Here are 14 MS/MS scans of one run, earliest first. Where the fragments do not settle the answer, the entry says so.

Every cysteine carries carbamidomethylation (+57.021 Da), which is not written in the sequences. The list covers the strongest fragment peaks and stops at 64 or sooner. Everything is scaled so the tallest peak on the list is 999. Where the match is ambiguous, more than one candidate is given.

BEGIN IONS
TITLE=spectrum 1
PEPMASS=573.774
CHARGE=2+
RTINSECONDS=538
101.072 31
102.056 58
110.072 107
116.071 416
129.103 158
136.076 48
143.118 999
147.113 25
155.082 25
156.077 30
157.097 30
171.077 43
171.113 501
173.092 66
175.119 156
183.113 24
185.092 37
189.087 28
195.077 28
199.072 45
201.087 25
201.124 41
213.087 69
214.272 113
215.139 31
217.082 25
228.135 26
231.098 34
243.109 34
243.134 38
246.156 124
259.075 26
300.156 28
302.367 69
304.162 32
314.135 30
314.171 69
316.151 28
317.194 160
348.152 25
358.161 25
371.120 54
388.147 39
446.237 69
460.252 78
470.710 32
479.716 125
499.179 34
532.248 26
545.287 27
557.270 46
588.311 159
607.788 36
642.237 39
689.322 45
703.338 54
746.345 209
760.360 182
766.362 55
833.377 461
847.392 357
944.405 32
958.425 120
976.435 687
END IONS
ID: AVESGDQE[+14.0157]AAR
Probability correct: 0.60
Alternatives: AVE[+14.0157]SGDQEAAR (0.25); other (0.15)
Protein: Small ribosomal subunit protein bS20 (rpsT, Q5ZS83); Species: Legionella pneumophila
Fragment ions (top candidate): 101.07 = Imm-Q, 102.06 = Imm-E, 143.12 = a2, 171.11 = b2, 175.12 = y1, 189.09 = int. ES-CO, 199.07 = int. ES-H2O, 217.08 = int. ES, 246.16 = y2, 300.16 = b3, 316.15 = int. VES, 317.19 = y3, 388.15 = int. SGDQ, 460.25 = y4, 479.72 = y9-H2O^2, 588.31 = y5, 703.34 = y6, 760.36 = y7, 847.39 = y8, 958.43 = y9-H2O, 976.44 = y9

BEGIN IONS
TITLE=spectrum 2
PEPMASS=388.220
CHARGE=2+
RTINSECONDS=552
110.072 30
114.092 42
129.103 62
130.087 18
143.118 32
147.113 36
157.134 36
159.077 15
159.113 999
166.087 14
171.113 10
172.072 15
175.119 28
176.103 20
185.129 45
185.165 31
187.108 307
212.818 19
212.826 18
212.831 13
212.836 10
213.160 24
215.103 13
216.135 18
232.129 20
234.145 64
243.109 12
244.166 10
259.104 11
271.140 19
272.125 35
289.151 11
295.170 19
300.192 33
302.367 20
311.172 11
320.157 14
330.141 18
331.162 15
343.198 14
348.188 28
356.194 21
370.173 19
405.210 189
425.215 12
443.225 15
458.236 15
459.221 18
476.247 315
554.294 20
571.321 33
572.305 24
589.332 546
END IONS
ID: SVLAGNSK
Probability correct: 0.99
Share of listed intensity explained: 86%; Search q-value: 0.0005; Termini: one end was not made by the enzyme; Order not shown by the fragments: S1-V2
Fragment ions: 129.10 = y1-H2O, 130.09 = y1-NH3, 147.11 = y1, 157.13 = int. LA-CO, 159.11 = a2, 172.07 = int. GN, 185.13 = int. LA, 185.17 = int. VL-CO, 187.11 = b2, 213.16 = int. VL, 216.14 = y2-H2O, 234.15 = y2, 243.11 = int. AGN, 259.10 = int. GNS, 295.17 = y6^2, 300.19 = b3, 330.14 = int. AGNS, 331.16 = y3-NH3, 348.19 = y3, 356.19 = int. LAGN, 405.21 = y4, 458.24 = y5-H2O, 459.22 = y5-NH3, 476.25 = y5, 571.32 = y6-H2O, 572.31 = y6-NH3, 589.33 = y6

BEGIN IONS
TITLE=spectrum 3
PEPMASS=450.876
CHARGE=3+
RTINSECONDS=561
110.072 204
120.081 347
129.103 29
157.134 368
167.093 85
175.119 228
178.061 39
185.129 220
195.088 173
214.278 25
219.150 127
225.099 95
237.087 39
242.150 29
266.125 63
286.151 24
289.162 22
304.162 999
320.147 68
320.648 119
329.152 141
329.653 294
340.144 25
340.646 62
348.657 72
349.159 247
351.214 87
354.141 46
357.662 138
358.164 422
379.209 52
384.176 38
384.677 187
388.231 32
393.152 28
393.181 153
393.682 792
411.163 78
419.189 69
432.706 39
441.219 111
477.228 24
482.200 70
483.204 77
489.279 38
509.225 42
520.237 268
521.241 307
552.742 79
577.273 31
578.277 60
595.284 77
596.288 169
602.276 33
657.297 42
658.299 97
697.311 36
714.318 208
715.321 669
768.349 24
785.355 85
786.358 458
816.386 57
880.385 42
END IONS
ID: FVSHDM[+15.9949]ETVNR
Probability correct: 0.90
Share of listed intensity explained: 14%; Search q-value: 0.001; Termini: one end was not made by the enzyme; Order not shown by the fragments: D5-E7
Fragment ions: 110.07 = Imm-H, 120.08 = Imm-F, 175.12 = y1, 219.15 = a2, 289.16 = y2, 388.23 = y3, 477.23 = y8-CH4SO^2, 482.20 = b8^2, 489.28 = y4, 509.23 = y8^2, 552.74 = y9^2, 602.28 = y10^2, 816.39 = y7-CH4SO, 880.39 = y7

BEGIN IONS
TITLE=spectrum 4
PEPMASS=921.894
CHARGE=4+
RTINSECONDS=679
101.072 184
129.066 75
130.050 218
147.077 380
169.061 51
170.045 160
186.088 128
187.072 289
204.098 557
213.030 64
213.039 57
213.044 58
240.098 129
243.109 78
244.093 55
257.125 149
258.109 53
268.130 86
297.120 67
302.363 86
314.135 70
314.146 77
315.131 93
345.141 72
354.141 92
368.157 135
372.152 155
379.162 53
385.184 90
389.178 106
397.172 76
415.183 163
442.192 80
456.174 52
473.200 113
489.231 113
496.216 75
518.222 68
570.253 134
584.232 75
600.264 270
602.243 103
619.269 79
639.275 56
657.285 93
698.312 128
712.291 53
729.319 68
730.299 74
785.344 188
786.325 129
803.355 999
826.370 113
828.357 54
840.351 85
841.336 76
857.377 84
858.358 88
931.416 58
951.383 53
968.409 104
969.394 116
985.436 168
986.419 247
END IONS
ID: TDQQQ[+0.9840]QQQPTDQQQQGGENTGNNQAQPSTEGQGQ
Probability correct: 0.60
Alternatives: TDQQQQ[+0.9840]QQPTDQQQQGGENTGNNQAQPSTEGQGQ (0.05); TDQQQQQ[+0.9840]QPTDQQQQGGENTGNNQAQPSTEGQGQ (0.05); TDQQ[+0.9840]QQQQPTDQQQQGGENTGNNQAQPSTEGQGQ (0.05); other (0.25)
Fragment ions (top candidate): 101.07 = Imm-Q, 129.07 = y1-H2O, 130.05 = y1-NH3, 147.08 = y1, 186.09 = y2-H2O, 187.07 = y2-NH3, 204.10 = y2, 243.11 = int. NQ, 244.09 = int. DQ, 257.13 = int. QQ, 258.11 = int. QQ[+0.9840], 314.14 = int. PTD, 314.15 = y3-H2O, 315.13 = y3-NH3, 345.14 = b3, 372.15 = y4-NH3, 385.18 = int. QQQ, 389.18 = y4, 415.18 = int. PSTE, 442.19 = int. QPTD, 456.17 = b4-NH3, 473.20 = b4, 518.22 = y5, 570.25 = int. PTDQQ, 584.23 = b5-H2O, 600.26 = int. PSTEGQ, 602.24 = b5, 619.27 = y6, 698.31 = int. PTDQQQ, 712.29 = b6-H2O, 730.30 = b6, 785.34 = y8-H2O, 786.33 = y8-NH3, 803.36 = y8, 840.35 = b7-H2O, 841.34 = b7-NH3, 858.36 = b7, 931.42 = y9, 968.41 = b8-H2O, 969.39 = b8-NH3, 986.42 = b8

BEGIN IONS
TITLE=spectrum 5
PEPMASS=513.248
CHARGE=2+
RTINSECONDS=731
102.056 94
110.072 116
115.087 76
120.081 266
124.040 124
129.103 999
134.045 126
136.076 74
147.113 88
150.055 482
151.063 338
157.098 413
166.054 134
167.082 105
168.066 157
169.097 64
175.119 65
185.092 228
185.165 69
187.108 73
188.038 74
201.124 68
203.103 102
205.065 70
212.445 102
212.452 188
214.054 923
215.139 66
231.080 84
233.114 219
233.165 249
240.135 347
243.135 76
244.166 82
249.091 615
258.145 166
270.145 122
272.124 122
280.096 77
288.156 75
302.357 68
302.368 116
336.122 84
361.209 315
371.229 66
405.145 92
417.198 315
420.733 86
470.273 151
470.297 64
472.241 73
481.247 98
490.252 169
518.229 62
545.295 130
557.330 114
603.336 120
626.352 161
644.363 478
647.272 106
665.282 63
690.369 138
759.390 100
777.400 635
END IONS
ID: TM[+15.9949]SSLEKVN[+0.9840]
Probability correct: 0.99
Share of listed intensity explained: 36%; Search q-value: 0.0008; Protein: Enhanced entry protein EnhA (C3928_04245, A0A0C9NYS4); Species: Legionella pneumophila; Order not shown by the fragments: T1-M2
Fragment ions: 102.06 = Imm-E, 134.05 = y1, 185.09 = b2-CH4SO, 231.08 = b2-H2O, 233.11 = y2, 249.09 = b2, 270.15 = int. SSL-H2O, 272.12 = b3-CH4SO, 288.16 = int. SSL, 336.12 = b3, 361.21 = y3, 371.23 = int. LEK, 405.15 = b4-H2O, 417.20 = int. SSLE, 470.30 = int. LEKV, 472.24 = y4-H2O, 481.25 = parent-CH4SO^2, 490.25 = y4, 518.23 = b5-H2O, 603.34 = y5, 647.27 = b6-H2O, 665.28 = b6, 690.37 = y6, 759.39 = y7-H2O, 777.40 = y7

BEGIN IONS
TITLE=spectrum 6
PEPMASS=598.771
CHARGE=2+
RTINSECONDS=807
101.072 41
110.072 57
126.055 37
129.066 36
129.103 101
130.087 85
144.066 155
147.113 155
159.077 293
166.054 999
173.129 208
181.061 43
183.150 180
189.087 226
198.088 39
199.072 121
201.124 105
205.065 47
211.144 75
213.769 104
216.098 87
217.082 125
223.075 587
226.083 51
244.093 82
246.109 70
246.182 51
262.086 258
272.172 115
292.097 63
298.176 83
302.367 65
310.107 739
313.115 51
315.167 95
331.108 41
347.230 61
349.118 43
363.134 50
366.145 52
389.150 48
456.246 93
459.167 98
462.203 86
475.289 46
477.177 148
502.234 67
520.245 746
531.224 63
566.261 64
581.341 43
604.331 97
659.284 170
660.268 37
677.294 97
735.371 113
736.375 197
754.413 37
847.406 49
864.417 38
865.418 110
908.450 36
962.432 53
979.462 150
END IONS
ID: DTNEMEQTVK as its M+2 isotope
Probability correct: 0.90
Share of listed intensity explained: 19%; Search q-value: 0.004; Order not shown by the fragments: D1-T2
Fragment ions: 101.07 = Imm-Q, 129.10 = y1-H2O, 130.09 = y1-NH3, 147.11 = y1, 189.09 = a2, 199.07 = b2-H2O, 217.08 = b2, 246.18 = y2, 313.12 = b3-H2O, 347.23 = y3, 475.29 = y4, 604.33 = y5, 735.37 = y6, 736.38 = y6 13C, 864.42 = y7, 865.42 = y7 13C

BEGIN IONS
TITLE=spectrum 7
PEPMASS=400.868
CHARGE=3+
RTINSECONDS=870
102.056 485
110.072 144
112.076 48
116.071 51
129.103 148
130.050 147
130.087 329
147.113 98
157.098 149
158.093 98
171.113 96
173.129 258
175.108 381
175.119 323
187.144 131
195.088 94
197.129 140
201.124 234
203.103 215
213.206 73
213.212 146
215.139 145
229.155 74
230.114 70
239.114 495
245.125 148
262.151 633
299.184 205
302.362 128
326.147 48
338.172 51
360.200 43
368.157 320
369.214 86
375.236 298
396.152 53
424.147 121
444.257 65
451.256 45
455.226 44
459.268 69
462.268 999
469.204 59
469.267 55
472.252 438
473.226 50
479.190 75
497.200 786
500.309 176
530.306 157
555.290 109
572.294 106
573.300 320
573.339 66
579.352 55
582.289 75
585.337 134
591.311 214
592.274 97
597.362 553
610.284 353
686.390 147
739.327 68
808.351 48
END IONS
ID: THEELESLSR
Probability correct: 0.99
Share of listed intensity explained: 57%; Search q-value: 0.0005; Termini: one end was not made by the enzyme; Order not shown by the fragments: T1-H2
Fragment ions: 102.06 = Imm-E, 110.07 = Imm-H, 158.09 = y1-NH3, 173.13 = int. SL-CO, 175.12 = y1, 201.12 = int. SL, 239.11 = b2, 245.13 = y2-NH3, 262.15 = y2, 368.16 = b3, 375.24 = y3, 396.15 = int. HEE, 444.26 = y4-H2O, 462.27 = y4, 469.20 = a4, 473.23 = y8-NH3^2, 479.19 = b4-H2O, 497.20 = b4, 573.30 = y5-H2O, 582.29 = a5, 591.31 = y5, 592.27 = b5-H2O, 610.28 = b5, 686.39 = y6-H2O, 739.33 = b6, 808.35 = b7-H2O

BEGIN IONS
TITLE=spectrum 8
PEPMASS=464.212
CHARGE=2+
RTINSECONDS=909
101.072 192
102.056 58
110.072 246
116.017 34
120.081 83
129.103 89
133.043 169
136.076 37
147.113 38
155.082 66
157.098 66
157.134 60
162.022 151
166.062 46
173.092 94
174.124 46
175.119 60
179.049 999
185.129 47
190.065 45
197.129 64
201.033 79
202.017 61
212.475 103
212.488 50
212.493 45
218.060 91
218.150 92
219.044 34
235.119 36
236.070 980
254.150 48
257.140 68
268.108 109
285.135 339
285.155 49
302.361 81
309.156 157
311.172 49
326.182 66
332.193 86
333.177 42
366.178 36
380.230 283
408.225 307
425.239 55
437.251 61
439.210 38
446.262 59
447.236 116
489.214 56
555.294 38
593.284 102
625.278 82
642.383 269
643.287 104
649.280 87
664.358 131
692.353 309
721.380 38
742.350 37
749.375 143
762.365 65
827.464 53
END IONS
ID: FHPGPGVGC
Probability correct: 0.99
Share of listed intensity explained: 60%; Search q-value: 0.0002; Protein: Large ribosomal subunit protein bL27 (rpmA, Q5ZS69); Species: Legionella pneumophila; Termini: one end was not made by the enzyme; Order not shown by the fragments: F1-H2, P3-G4, P5-G6
Fragment ions: 110.07 = Imm-H, 120.08 = Imm-F, 129.10 = int. GV-CO, 133.04 = Imm-C(cam), 155.08 = int. PG, 157.10 = int. GV, 179.05 = y1, 218.06 = y2-H2O, 235.12 = int. HP, 236.07 = y2, 254.15 = int. PGV, 257.14 = a2, 285.14 = b2, 309.16 = int. PGPG, 311.17 = int. GPGV, 408.23 = int. PGPGV, 439.21 = b4, 489.21 = y5, 593.28 = b6, 643.29 = y7, 664.36 = a7, 692.35 = b7, 721.38 = a8, 749.38 = b8

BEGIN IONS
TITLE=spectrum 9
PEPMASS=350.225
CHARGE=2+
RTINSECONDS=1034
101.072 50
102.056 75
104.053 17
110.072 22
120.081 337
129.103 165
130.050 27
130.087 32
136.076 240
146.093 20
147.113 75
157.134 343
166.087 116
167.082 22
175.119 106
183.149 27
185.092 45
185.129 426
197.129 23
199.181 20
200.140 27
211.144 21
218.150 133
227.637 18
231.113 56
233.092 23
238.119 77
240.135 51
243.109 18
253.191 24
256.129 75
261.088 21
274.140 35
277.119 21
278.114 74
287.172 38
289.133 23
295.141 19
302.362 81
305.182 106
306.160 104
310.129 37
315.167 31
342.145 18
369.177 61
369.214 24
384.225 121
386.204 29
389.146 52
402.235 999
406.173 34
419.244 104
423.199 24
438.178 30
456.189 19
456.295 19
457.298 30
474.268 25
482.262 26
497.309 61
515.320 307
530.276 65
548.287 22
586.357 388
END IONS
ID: IAIPSAK
Probability correct: 0.99
Share of listed intensity explained: 61%; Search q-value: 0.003; Termini: one end was not made by the enzyme; Order not shown by the fragments: none
Fragment ions: 129.10 = y1-H2O, 130.09 = y1-NH3, 147.11 = y1, 157.13 = a2, 167.08 = int. PS-H2O, 183.15 = int. IP-CO, 185.09 = int. PS, 185.13 = b2, 200.14 = y2-H2O, 211.14 = int. IP, 218.15 = y2, 238.12 = int. PSA-H2O, 256.13 = int. PSA, 287.17 = y3-H2O, 305.18 = y3, 369.21 = int. AIPS, 384.23 = y4-H2O, 402.24 = y4, 497.31 = y5-H2O, 515.32 = y5, 586.36 = y6

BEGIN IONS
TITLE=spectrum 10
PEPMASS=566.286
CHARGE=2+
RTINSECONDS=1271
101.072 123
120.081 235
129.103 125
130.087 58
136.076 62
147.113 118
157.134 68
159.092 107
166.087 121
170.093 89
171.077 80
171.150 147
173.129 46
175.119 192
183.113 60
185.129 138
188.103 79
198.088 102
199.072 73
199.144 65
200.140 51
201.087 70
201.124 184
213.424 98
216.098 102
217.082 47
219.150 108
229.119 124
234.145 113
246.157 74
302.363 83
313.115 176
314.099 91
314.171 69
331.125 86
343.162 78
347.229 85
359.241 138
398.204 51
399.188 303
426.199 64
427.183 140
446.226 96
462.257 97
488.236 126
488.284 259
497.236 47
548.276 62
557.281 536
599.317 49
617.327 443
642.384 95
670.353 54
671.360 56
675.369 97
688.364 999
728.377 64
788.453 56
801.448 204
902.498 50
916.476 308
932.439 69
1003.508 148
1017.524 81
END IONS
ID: QSDIAEQ[+0.9840]IAR
Probability correct: 0.99
Share of listed intensity explained: 61%; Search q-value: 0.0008; Order not shown by the fragments: none
Fragment ions: 101.07 = a1, 157.13 = int. IA-CO, 175.12 = y1, 185.13 = int. IA, 188.10 = a2, 198.09 = b2-H2O, 199.07 = b2-NH3, 201.09 = int. AE, 201.12 = int. DI-CO, 216.10 = b2, 229.12 = int. DI, 246.16 = y2, 313.12 = b3-H2O, 314.10 = b3-NH3, 314.17 = int. IAE, 331.13 = b3, 359.24 = y3, 426.20 = b4-H2O, 427.18 = b4-NH3, 488.28 = y4, 497.24 = b5-H2O, 557.28 = parent-H2O^2, 599.32 = y5-H2O, 617.33 = y5, 670.35 = y6-H2O, 688.36 = y6, 801.45 = y7, 916.48 = y8, 1003.51 = y9

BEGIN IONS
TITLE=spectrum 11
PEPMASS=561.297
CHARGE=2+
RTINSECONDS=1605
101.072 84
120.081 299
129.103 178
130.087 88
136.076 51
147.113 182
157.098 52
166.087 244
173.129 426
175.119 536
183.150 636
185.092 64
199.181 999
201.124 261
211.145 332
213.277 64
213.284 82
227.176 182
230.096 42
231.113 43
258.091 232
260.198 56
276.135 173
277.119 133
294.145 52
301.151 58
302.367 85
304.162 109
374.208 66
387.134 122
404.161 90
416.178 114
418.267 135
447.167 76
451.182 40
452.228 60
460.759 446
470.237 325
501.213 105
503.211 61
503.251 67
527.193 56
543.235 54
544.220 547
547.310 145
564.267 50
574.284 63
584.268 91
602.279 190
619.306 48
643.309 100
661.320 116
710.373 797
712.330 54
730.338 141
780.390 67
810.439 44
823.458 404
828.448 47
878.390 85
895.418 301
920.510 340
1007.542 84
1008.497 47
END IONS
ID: LIDGKDSVQF
Probability correct: 0.85
Alternatives: other (0.15)
Share of listed intensity explained: 26%; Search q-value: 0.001; Termini: one end was not made by the enzyme; Order not shown by the fragments: G4-V8
Fragment ions: 101.07 = Imm-Q, 120.08 = Imm-F, 166.09 = y1, 199.18 = a2, 227.18 = b2, 276.14 = y2-H2O, 277.12 = y2-NH3, 294.15 = y2, 301.15 = int. DGK, 416.18 = int. DGKD, 780.39 = y7, 810.44 = b8-H2O, 828.45 = b8, 878.39 = y8-NH3, 895.42 = y8, 1008.50 = y9

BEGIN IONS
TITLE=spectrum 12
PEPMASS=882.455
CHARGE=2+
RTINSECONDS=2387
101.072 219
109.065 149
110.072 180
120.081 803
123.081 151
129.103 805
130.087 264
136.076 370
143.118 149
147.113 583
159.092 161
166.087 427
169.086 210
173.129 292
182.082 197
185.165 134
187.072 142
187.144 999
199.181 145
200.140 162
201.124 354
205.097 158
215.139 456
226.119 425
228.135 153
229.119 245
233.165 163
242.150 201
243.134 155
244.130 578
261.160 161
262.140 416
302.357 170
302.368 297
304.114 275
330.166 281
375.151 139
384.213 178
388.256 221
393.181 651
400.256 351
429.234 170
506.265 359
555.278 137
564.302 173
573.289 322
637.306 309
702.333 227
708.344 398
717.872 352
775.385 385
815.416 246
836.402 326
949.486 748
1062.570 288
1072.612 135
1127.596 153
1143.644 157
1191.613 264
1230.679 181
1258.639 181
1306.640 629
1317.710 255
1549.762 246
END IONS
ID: TIDKDEILQAMIMDK
Probability correct: 0.99
Share of listed intensity explained: 62%; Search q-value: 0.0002; Termini: one end was not made by the enzyme; Order not shown by the fragments: T1-I2
Fragment ions: 101.07 = Imm-Q, 129.10 = y1-H2O, 130.09 = y1-NH3, 147.11 = y1, 187.14 = a2, 201.12 = int. ID-CO, 215.14 = b2, 229.12 = int. ID, 242.15 = int. LQ, 243.13 = int. EI, 244.13 = y2-H2O, 262.14 = y2, 330.17 = b3, 393.18 = y3, 506.27 = y4, 555.28 = b5-H2O, 564.30 = b10^2, 573.29 = b5, 637.31 = y5, 702.33 = b6, 708.34 = y6, 717.87 = y12^2, 775.39 = y13^2, 815.42 = b7, 836.40 = y7, 949.49 = y8, 1062.57 = y9, 1127.60 = b10, 1191.61 = y10, 1258.64 = b11, 1306.64 = y11, 1549.76 = y13

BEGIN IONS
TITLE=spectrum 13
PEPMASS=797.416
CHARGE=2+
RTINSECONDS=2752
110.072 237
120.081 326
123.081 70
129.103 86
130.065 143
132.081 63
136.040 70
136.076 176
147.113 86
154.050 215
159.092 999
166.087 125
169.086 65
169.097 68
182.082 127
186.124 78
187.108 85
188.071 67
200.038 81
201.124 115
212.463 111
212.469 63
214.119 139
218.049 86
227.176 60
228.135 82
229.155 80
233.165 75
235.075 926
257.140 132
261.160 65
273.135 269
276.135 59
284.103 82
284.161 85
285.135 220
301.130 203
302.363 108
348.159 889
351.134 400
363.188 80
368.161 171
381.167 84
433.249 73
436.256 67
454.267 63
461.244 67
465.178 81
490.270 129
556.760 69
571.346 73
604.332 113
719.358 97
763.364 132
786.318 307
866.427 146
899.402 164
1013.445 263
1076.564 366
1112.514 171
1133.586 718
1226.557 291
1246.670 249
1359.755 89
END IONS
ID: SM[+15.9949]LLGPIFDQITDK
Probability correct: 0.99
Share of listed intensity explained: 39%; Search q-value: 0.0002; Termini: one end was not made by the enzyme; Order not shown by the fragments: S1-M2, P6-I7, Q10-I11, T12-D13
Fragment ions: 120.08 = Imm-F, 129.10 = y1-H2O, 147.11 = y1, 235.08 = b2, 284.16 = b3-CH4SO, 348.16 = b3, 363.19 = y3, 433.25 = a4, 454.27 = b5-CH4SO, 461.24 = b4, 604.33 = y5, 719.36 = y6, 866.43 = y7, 1076.56 = y9, 1133.59 = y10, 1246.67 = y11, 1359.76 = y12

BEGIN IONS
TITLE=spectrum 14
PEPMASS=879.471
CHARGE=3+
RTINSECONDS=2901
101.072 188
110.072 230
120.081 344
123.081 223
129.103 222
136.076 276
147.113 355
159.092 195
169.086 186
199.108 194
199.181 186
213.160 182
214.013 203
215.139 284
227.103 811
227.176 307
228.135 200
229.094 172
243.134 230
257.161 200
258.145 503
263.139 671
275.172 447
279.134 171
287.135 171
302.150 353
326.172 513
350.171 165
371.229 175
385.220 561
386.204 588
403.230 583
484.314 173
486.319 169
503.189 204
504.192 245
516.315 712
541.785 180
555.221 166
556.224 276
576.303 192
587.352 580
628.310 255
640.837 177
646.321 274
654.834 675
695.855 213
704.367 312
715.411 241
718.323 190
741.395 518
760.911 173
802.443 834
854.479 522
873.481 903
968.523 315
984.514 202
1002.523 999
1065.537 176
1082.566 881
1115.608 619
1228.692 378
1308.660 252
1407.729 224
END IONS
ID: VIHDYLINNPEVLLEASQALQQK as its M+1 isotope
Probability correct: 0.90
Share of listed intensity explained: 80%; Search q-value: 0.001; Order not shown by the fragments: V1-I2, H3-Y5, P10-E11
Fragment ions: 101.07 = Imm-Q, 110.07 = Imm-H, 129.10 = y1-H2O, 136.08 = Imm-Y, 147.11 = y1, 199.11 = int. PE-CO, 199.18 = int. LI-CO, 213.16 = b2, 215.14 = int. LE-CO, 227.10 = int. PE, 227.18 = int. LI, 228.14 = int. IN, 229.09 = int. NN, 243.13 = int. LE, 257.16 = y2-H2O, 258.15 = y2-NH3, 275.17 = y2, 287.14 = int. ASQ, 326.17 = int. PEV, 385.22 = y3-H2O, 386.20 = y3-NH3, 403.23 = y3, 516.32 = y4, 541.79 = b9^2, 587.35 = y5, 628.31 = b5, 646.32 = b11-NH3^2, 654.83 = b11^2, 695.86 = b12-NH3^2, 704.37 = b12^2, 715.41 = y6, 741.40 = b6, 760.91 = b13^2, 802.44 = y7, 854.48 = b7, 873.48 = y8, 968.52 = b8, 984.51 = y9-H2O, 1002.52 = y9, 1065.54 = b9-NH3, 1082.57 = b9, 1115.61 = y10, 1228.69 = y11, 1308.66 = b11, 1407.73 = b12

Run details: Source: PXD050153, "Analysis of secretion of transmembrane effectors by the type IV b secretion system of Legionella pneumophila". Sample origin: Legionella pneumophila. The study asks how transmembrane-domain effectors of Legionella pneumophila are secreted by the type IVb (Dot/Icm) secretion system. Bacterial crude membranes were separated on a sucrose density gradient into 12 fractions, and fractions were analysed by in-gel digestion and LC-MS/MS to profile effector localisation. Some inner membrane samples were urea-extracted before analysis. Peptides were generated by digestion with trypsin. Instrument = Q Exactive; fragmentation = HCD.